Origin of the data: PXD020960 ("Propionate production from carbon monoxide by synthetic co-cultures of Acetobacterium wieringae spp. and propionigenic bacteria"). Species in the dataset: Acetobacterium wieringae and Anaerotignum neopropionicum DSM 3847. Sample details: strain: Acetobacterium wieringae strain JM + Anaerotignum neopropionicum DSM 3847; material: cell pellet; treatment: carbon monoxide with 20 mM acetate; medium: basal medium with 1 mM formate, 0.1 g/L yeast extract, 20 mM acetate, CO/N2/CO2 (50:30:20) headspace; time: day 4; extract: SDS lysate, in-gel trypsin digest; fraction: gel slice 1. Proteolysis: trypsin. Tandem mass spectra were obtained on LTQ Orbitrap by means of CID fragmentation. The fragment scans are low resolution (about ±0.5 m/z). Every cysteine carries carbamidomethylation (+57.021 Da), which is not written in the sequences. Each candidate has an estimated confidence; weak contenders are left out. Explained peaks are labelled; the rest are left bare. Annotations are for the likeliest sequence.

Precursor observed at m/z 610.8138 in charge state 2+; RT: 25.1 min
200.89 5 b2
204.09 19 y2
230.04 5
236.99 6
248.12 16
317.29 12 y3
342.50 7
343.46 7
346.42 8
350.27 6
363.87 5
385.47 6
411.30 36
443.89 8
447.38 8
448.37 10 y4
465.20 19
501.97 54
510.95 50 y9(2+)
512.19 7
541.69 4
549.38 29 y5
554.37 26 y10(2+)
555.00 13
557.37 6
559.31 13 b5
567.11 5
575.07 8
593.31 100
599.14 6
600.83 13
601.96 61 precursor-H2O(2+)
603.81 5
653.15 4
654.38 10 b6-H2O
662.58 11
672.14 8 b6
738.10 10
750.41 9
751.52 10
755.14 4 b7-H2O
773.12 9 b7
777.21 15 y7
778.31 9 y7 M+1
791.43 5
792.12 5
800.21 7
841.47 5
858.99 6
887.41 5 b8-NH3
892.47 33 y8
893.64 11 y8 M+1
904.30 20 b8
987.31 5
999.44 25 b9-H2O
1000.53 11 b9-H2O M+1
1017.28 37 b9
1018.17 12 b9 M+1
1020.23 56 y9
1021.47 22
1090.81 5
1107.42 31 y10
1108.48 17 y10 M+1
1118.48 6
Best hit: ISQDDITMIGK (uncertain, 50%) or ISQDDLTMIGK (uncertain, 50%)
These differ only by I and L, which have the same mass.